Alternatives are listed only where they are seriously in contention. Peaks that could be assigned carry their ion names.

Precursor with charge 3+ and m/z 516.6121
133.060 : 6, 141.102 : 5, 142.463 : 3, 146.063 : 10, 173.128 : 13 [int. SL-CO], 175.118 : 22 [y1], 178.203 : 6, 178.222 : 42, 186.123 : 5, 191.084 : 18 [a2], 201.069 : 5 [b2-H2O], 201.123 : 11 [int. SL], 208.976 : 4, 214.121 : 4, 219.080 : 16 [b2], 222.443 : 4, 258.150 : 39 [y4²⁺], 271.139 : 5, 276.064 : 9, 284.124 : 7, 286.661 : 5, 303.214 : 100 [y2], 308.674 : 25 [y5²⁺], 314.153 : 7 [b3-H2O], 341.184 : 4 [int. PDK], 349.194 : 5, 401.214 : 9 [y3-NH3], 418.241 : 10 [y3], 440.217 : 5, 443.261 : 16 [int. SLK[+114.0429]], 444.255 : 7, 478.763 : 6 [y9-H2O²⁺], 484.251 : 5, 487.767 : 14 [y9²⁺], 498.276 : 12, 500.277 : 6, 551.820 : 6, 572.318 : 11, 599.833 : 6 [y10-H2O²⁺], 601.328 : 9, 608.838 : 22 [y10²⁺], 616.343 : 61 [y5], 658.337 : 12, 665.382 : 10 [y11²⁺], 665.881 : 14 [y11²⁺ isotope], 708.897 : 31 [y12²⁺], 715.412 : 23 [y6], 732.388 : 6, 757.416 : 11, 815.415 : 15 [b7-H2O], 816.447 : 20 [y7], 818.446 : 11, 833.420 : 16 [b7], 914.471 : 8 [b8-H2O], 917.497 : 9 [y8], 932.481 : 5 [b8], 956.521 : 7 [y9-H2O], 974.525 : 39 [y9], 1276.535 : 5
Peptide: MSLK[+114.0429]GTTVTPDKR
Match confidence: 99%
Runners-up: n/a
Modifications: a diglycine remnant of ubiquitin on K4
Molecular formula: C64H114N20O22S
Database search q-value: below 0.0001
From protein: Proteasomal ubiquitin receptor ADRM1 (ADRM1, Q16186)
Residues: 31-43
Observed mass: 1546.814 Da
Order not fixed by the main ion series: none

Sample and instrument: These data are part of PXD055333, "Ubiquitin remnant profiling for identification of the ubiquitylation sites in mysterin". The sample was taken from Homo sapiens. Sample details: strain: HEK293T; material: cells; genotype: mysterin RING finger and ATPase mutant (H4014N/K2426A/K2775A) overexpression; extract: K-ε-GG ubiquitin remnant peptide enrichment. Digest: trypsin. Data were collected with HCD fragmentation on Orbitrap Fusion Lumos.